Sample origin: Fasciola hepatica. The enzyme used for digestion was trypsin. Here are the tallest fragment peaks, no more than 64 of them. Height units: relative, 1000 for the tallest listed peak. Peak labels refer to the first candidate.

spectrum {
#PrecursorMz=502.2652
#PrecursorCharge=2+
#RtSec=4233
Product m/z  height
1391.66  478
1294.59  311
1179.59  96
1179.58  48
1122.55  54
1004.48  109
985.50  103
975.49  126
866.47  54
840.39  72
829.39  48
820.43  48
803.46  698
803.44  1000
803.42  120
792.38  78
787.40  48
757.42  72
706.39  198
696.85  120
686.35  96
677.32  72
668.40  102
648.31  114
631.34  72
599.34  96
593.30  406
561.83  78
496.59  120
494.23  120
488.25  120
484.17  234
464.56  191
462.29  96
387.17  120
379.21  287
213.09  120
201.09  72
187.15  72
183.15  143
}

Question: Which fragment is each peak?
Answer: b2 at 201.09, y3 at 379.21, y4 at 494.23, y5 at 593.30, y6 at 706.39, y7 at 803.44

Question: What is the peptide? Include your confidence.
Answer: AEPLVDFGR 0.99

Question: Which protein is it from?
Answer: phosphoglucomutase (alpha-D-glucose-1,6-bisphosphate-dependent) (D915_001533, A0A4E0RYY0), residues 262 to 270.